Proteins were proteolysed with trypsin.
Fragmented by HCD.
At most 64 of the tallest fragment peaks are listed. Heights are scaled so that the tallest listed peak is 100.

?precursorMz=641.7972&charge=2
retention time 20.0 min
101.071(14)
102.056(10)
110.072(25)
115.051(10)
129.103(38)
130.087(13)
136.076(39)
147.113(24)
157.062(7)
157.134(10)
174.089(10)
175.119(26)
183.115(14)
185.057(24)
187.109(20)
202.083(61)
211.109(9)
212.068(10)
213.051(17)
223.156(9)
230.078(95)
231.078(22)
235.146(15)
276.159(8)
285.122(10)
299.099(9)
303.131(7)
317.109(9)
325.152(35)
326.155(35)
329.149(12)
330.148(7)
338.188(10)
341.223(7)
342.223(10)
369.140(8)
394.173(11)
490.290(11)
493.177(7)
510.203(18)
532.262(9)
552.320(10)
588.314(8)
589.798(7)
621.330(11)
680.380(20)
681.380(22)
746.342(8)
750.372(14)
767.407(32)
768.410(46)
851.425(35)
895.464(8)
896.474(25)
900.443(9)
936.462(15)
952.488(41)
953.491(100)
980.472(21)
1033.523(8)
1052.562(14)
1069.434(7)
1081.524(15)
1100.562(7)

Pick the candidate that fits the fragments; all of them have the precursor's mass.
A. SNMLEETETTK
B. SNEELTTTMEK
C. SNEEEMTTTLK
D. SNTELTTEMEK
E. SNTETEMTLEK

Result: E, SNTETEMTLEK. Number of matched b and y ions: 3 for A, 4 for B, 3 for C, 7 for D and 10 for E.

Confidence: firm
Peak assignments: y(1) +K 147.113, y(2) +E 276.159, y(4) +TL 490.290, y(5) +M 621.330, y(6) +E 750.372, y(7) +T 851.425, y(8) +E 980.472, y(9) +T 1081.524, b(2) +SN 202.083, b(3) +T 303.131, y(1)-H2O 129.103, y(1)-NH3 130.087, y(9)-H2O 2+ 532.262, b(2)-NH3 185.057, b(3)-H2O 285.122, a(2) 174.089, E immonium 102.056